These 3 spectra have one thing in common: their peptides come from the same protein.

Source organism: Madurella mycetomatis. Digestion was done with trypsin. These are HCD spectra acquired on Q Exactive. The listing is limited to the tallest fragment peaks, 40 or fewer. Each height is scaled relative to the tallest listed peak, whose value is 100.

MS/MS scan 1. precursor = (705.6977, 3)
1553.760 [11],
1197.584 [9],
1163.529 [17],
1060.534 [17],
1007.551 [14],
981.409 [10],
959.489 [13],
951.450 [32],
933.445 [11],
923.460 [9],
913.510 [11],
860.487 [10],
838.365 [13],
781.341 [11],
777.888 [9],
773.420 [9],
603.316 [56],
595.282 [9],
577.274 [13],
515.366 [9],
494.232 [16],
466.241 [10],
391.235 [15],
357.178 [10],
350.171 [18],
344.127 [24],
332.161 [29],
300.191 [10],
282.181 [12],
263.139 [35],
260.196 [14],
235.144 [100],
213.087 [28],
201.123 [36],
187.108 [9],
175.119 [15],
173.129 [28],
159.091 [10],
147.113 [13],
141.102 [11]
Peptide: YVSLVPTSAHTGEGIPDMLK
Conf.: high, 99%
Next best: -
Matched peaks: 147.113 (y1), 173.129 (internal SL-CO), 187.108 (internal VS), 201.123 (internal SL), 213.087 (internal PD), 235.144 (a2), 260.196 (y2), 263.139 (b2), 282.181 (internal VSL-H2O), 300.191 (internal VSL), 332.161 (b3-H2O), 344.127 (internal PDM), 350.171 (b3), 357.178 (internal PTSA), 391.235 (y3), 494.232 (internal PTSAH), 595.282 (internal PTSAHT), 603.316 (y5), 773.420 (y7), 959.489 (y9), 1060.534 (y10), 1197.584 (y11), 1553.760 (y15)

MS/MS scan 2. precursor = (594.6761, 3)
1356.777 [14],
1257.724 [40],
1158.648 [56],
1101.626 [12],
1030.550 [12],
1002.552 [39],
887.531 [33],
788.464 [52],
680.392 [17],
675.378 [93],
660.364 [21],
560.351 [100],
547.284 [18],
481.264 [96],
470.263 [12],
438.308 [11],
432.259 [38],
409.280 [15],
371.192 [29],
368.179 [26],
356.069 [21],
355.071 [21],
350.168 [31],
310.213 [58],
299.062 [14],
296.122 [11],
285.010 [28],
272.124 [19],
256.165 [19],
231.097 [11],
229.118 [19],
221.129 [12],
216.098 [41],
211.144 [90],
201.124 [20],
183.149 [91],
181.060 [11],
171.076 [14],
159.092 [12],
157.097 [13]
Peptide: TNPIVVGVDVIDGSLRK
Conf.: high, 99%
Next best: -
Matched peaks: 216.098 (b2), 256.165 (internal VVG), 272.124 (internal GVD), 296.122 (b3-NH3), 310.213 (internal PIV), 371.192 (internal VGVD), 409.280 (internal PIVV), 560.351 (y5), 675.378 (y6), 788.464 (y7), 887.531 (y8), 1002.552 (y9), 1101.626 (y10), 1158.648 (y11), 1257.724 (y12), 1356.777 (y13)

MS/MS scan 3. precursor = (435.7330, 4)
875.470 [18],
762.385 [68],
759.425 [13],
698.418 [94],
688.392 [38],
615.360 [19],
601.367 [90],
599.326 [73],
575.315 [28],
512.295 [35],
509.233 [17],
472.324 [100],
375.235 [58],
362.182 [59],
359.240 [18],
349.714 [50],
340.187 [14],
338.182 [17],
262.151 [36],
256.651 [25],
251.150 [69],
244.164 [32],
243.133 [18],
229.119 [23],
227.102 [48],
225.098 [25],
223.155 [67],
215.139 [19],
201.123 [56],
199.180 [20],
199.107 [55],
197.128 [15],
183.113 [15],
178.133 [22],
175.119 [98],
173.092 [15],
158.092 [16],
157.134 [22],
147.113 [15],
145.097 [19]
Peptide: HLEEKDLLYSHISR
Conf.: high, 99%
Next best: -
Matched peaks: 158.092 (y1-NH3), 175.119 (y1), 183.113 (internal IS-H2O), 201.123 (internal IS), 215.139 (internal LE-CO), 223.155 (a2), 225.098 (internal SH), 229.119 (internal DL), 243.133 (internal LE), 251.150 (b2), 256.651 (y4^2), 262.151 (y2), 338.182 (internal SHI), 362.182 (b3-H2O), 375.235 (y3), 509.233 (b4), 512.295 (y4), 599.326 (y5), 762.385 (y6), 875.470 (y7)

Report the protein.
Eukaryotic translation initiation factor 5B (MMYC01_200974, A0A175WF28).

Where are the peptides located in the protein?
YVSLVPTSAHTGEGIPDMLK (673-692), TNPIVVGVDVIDGSLRK (959-975), HLEEKDLLYSHISR (1035-1048).

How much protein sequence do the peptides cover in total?
The coverage comes to 51 of 1080 residues, or 5%.